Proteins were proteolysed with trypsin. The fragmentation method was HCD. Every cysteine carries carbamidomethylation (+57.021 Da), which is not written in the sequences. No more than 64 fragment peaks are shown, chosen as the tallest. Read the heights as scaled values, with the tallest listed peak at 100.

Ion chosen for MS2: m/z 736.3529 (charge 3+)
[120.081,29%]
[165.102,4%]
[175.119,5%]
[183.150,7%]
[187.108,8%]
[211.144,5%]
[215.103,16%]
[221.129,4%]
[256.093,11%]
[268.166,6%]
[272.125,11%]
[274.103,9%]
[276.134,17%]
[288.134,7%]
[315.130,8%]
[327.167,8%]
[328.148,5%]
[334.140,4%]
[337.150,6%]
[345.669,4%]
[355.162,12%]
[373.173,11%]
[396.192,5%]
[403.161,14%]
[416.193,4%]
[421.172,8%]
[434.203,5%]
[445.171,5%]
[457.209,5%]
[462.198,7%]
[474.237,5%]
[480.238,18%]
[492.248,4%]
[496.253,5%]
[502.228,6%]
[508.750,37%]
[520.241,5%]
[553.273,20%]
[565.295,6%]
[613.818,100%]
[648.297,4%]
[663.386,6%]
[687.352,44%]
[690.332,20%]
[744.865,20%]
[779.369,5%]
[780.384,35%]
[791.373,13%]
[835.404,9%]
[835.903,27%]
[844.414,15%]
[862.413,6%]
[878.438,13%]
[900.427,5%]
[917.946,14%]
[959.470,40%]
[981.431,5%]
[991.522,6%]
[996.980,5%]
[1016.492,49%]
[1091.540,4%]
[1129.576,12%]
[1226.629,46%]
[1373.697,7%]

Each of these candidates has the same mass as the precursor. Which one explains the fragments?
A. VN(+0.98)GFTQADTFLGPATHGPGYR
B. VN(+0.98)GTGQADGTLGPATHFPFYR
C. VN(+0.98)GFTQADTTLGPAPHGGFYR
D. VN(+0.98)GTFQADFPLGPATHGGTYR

Answer: D
b and y ions that find a matching peak: 12 for A, 6 for B, 11 for C and 29 for D.

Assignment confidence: confident, 99%
Ion assignments:
120.081 → F immonium
175.119 → y1
183.150 → int. PL-CO
187.108 → a2
211.144 → int. PL
215.103 → b2
256.093 → int. N(+0.98)GT-H2O
268.166 → int. PLG
272.125 → b3
274.103 → int. N(+0.98)GT
276.134 → int. FQ
315.130 → int. QAD
327.167 → int. GPAT
334.140 → int. ADF
345.669 → y6++
355.162 → b4-H2O
373.173 → b4
396.192 → y7++
421.172 → int. N(+0.98)GTF
434.203 → int. GTFQ
462.198 → int. FQAD
480.238 → y9++
492.248 → a5
496.253 → y4
502.228 → b5-H2O
508.750 → y10++
520.241 → b5
553.273 → y5
565.295 → y11++
613.818 → y12++
648.297 → b6
687.352 → y13++
690.332 → y6
744.865 → y14++
780.384 → y15++
791.373 → y7
835.404 → y16-H2O++
835.903 → y16-NH3++
844.414 → y16++
862.413 → y8
917.946 → y17++
959.470 → y9
981.431 → b9
996.980 → y19++
1016.492 → y10
1129.576 → y11
1226.629 → y12
1373.697 → y13